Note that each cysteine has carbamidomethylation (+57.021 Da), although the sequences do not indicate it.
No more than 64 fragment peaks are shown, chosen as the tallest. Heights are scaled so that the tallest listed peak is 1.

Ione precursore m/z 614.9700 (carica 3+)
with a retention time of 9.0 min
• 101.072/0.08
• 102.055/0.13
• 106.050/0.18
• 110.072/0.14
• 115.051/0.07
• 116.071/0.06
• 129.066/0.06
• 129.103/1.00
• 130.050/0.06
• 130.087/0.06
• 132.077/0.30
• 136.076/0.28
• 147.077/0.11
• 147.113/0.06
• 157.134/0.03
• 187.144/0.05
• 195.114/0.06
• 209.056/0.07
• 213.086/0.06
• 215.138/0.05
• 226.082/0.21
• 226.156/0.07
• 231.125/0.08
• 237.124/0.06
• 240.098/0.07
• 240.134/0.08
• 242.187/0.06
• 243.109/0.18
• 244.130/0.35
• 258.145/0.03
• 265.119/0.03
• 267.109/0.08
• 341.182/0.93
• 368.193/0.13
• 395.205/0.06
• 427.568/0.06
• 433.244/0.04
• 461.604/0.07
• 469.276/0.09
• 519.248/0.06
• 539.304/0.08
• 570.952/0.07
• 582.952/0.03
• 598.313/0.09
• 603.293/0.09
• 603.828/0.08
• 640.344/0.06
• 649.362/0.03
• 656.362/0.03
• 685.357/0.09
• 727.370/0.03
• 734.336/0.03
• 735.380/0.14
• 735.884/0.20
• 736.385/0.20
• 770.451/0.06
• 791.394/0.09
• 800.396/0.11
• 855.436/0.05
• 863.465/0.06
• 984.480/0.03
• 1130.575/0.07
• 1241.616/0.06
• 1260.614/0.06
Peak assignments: 147.077 is y1; 244.130 is y2; 341.182 is y3; 469.276 is y4; 598.313 is y5; 735.380 is y6; 368.193 is y6 2+; 863.465 is y7; 539.304 is y9 2+; 603.828 is y10 2+; 685.357 is y11 2+; 735.884 is y12 2+; 800.396 is y13 2+; 243.109 is b2; 129.066 is y1-H2O; 130.050 is y1-NH3; 727.370 is y12-NH3 2+; 855.436 is y14-H2O 2+; 226.082 is b2-NH3; 791.394 is b13-NH3 2+; 187.144 is int TL-CO; 195.114 is int PP; 215.138 is int TL; 226.156 is int KP; 237.124 is int TY-CO; 240.134 is int EK-H2O; 242.187 is int LK; 258.145 is int EK; 265.119 is int TY; 267.109 is int HE; 395.205 is int KHE; 101.072 is immonium Q; 102.055 is immonium E; 110.072 is immonium H; 136.076 is immonium Y; 736.385 is y12 2+ isotope
Proposed peptide: NQETYETLKHEKPPQ with an M+1 precursor
How sure: high, 90%
Other candidates: none
Intensity explained: 61%
Neutral mass: 1841.888 Da (M+1 peak)

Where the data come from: The material is from Homo sapiens. Recorded for this sample: material: peripheral blood mononuclear cells; treatment: inflammatory stimulation plus dexamethasone; extract: cytoplasmic proteins. Peptides were fragmented with HCD.